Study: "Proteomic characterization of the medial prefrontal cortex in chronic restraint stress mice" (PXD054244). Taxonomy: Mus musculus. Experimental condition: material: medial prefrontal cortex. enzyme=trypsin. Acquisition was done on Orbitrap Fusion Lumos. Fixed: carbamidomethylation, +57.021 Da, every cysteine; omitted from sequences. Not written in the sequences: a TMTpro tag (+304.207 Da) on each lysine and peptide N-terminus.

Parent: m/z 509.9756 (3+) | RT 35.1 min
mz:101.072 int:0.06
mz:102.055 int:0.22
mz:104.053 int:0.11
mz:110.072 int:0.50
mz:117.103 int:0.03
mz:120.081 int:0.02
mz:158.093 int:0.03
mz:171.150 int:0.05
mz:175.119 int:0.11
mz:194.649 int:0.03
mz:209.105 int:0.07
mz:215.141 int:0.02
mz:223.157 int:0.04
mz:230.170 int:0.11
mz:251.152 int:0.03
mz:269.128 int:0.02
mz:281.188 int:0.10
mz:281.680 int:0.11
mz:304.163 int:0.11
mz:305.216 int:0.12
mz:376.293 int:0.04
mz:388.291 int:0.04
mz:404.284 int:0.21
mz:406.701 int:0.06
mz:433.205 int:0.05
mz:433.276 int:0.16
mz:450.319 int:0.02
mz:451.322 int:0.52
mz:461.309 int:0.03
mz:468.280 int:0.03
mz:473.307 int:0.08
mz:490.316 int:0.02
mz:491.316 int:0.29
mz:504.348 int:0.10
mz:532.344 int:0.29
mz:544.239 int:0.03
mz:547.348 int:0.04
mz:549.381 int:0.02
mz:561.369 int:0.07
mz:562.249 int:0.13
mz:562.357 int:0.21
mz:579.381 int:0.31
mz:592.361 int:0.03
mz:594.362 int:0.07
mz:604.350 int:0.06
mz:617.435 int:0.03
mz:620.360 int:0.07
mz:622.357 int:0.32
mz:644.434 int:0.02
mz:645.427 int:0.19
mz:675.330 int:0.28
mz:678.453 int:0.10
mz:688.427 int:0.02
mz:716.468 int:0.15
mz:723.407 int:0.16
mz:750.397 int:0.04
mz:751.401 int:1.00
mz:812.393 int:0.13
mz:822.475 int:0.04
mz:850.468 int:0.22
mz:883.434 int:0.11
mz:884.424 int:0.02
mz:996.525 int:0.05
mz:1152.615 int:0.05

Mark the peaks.
451.32 = y1 +K | 579.38 = y2 +Q | 678.45 = y3 +V | 404.28 = b1 +V | 491.32 = b2 +S | 622.36 = b3 +M | 751.40 = b4 +E | 850.47 = b5 +V | 561.37 = y2-18 | 562.36 = y2-17 | 281.68 = y2-17(2+) | 473.31 = b2-18 | 604.35 = b3-18 | 376.29 = a1 | 594.36 = a3 | 723.41 = a4 | 822.48 = a5 | 101.07 = imm. Q | 102.06 = imm. E | 104.05 = imm. M | 305.22 = tag ion

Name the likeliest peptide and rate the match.
1. VSMEVVQK (99%)
Further peaks fit a co-eluting peptide: AGVLAHLEEER, 3+, precursor 509.96. Ions: 175.12 = y1 | 304.16 = y2 | 433.21 = y3 | 433.28 = b2 | 532.34 = b3 | 562.25 = y4 | 645.43 = b4 | 675.33 = y5 | 716.47 = b5 | 812.39 = y6 | 883.43 = y7